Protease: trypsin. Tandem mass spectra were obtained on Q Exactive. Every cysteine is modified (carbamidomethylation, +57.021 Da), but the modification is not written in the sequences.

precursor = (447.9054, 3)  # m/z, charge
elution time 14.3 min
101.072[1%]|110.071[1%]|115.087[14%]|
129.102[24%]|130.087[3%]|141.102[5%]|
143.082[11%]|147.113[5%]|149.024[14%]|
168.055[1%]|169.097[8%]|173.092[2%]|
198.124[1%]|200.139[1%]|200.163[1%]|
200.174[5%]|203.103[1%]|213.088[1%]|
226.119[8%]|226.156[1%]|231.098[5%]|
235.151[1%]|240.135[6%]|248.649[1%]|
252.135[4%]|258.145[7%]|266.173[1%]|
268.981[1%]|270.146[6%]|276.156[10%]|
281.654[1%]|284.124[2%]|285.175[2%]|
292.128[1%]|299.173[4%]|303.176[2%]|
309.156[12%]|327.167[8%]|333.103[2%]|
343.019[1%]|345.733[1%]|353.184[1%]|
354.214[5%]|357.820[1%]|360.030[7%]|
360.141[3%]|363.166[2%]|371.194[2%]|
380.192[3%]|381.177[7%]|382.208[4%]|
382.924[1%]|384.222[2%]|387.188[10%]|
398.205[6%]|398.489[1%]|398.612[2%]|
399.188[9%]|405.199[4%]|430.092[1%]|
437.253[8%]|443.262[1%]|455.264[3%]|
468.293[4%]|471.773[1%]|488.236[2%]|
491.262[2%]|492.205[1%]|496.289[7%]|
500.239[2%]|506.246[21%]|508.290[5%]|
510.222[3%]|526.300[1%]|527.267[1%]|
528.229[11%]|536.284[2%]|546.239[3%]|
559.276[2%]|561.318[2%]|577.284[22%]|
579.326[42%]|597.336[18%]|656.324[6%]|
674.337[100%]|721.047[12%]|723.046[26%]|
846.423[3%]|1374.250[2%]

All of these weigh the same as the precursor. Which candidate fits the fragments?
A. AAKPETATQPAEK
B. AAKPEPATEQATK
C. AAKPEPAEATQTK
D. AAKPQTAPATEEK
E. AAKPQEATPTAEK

Pick D, AAKPQTAPATEEK.

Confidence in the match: 0.99
Labelled peaks: y6 at 674.337, b6-H2O at 579.326, y1-H2O at 129.102, y5 at 577.284, y4 at 506.246, b6 at 597.336, a2 at 115.087, internal PQT-H2O at 309.156, b2 at 143.082, internal PATEE at 528.229, y2 at 276.156, y3-H2O at 387.188, internal PATE at 399.188, internal PQ at 226.119, internal AP at 169.097, internal PQT at 327.167, y2-H2O at 258.145, b5 at 496.289, b5-NH3^2 at 240.135, internal TAP at 270.146, y6-H2O at 656.324, internal PQTA at 398.205, internal AP-CO at 141.102, internal KPQ at 354.214, y1 at 147.113, internal TE at 231.098, internal TAP-H2O at 252.135, b6^2 at 299.173, a5 at 468.293, y3 at 405.199, internal TEE at 360.141, internal KPQT at 455.264, y8 at 846.423, y1-NH3 at 130.087, y5-H2O at 559.276, y4-H2O at 488.236, internal TA at 173.092, y10-H2O^2 at 527.267, internal TE-H2O at 213.088, internal KP at 226.156, internal PQ-CO at 198.124, y3^2 at 203.103, Imm-Q at 101.072, b5^2 at 248.649, internal AK at 200.139